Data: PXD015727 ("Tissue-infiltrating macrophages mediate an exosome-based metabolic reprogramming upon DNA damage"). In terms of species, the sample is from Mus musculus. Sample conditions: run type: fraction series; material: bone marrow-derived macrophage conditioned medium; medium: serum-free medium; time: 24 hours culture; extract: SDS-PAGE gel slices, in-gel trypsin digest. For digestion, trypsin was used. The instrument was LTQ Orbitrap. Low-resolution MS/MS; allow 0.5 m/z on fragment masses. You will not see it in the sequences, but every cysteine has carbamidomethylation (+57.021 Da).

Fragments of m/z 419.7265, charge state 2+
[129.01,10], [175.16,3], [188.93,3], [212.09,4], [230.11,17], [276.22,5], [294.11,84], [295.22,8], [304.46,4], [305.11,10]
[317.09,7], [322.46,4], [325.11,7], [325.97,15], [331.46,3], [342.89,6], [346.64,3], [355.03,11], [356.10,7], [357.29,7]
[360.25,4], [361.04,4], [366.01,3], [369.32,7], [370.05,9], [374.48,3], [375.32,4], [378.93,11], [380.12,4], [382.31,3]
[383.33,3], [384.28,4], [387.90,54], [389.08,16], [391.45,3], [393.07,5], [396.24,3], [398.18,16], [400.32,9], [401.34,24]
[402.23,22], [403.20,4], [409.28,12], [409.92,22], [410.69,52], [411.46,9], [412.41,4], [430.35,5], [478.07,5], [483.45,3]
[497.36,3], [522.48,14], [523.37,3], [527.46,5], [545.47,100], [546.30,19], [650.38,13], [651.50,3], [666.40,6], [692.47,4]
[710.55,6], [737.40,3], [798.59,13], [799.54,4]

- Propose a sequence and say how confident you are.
  TSKIDM[+15.9949]K (99%)

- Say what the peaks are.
  y2 = 294.11; y3 = 409.28; y4 = 522.48; y5 = 650.38; y5++ = 325.97; y6 = 737.40; b4 = 430.35; b5 = 545.47; b6 = 692.47; y2-H2O = 276.22; b5-H2O = 527.46; precursor-H2O++ = 410.69; y4 13C = 523.37; b5 13C = 546.30; y5 13C = 651.50

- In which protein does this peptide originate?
  CYFIP-related Rac1 interactor A (Cyria, Q8BHZ0), residues 275 to 281 (not unique: other genes encoding it, 1).